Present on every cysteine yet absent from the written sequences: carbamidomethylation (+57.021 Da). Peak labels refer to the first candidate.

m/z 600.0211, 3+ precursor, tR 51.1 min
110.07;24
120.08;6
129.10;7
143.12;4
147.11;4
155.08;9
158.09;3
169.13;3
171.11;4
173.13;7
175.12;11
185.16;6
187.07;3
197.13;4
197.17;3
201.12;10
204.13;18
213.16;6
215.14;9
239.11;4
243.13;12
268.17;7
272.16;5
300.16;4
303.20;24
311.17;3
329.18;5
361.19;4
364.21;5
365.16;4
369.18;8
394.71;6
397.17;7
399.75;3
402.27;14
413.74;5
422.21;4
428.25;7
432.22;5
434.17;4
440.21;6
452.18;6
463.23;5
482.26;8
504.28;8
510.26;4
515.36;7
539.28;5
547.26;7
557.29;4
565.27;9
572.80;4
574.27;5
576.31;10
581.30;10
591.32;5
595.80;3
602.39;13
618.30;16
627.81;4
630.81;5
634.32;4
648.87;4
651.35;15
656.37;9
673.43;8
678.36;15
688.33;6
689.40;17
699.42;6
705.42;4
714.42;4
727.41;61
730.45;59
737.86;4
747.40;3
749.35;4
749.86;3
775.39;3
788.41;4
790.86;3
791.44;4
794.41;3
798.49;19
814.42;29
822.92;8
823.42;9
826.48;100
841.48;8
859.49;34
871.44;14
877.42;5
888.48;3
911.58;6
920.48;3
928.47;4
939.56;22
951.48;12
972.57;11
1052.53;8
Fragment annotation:
147.11 → y1 +K
204.13 → y2 +G
303.20 → y3 +V
402.27 → y4 +V
515.36 → y5 +L
602.39 → y6 +S
673.43 → y7 +A
730.45 → y8 +G
859.49 → y9 +E
972.57 → y10 +L
187.07 → b2 +DA
300.16 → b3 +L
656.37 → b6 +RSL
727.41 → b7 +A
364.21 → b7 2+
826.48 → b8 +V
413.74 → b8 2+
939.56 → b9 +L
129.10 → y1-H2O
841.48 → y9-H2O
272.16 → a3
699.42 → a7
798.49 → a8
143.12 → AV-CO internal
171.11 → AV internal
173.13 → SL-CO internal
185.16 → VL-CO internal
201.12 → SL internal
213.16 → VL internal
215.14 → LE-CO internal
243.13 → LE internal
329.18 → GASL internal
Proposed peptides: {"DALRSLAVLEGASLVVGK": "99%"}
Modifications: none; Elemental formula: C79H140N22O25; Monoisotopic mass: 1797.0360 Da; Mass error: +3.0 ppm; Explained intensity: 53%; Bond coverage: 14 of 17; Measured neutral mass: 1797.041 Da; Stretches of unproven order: D1-A2, R4-L6

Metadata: Biological source: Homo sapiens. The protease used was trypsin. For these spectra the fragmentation method was HCD.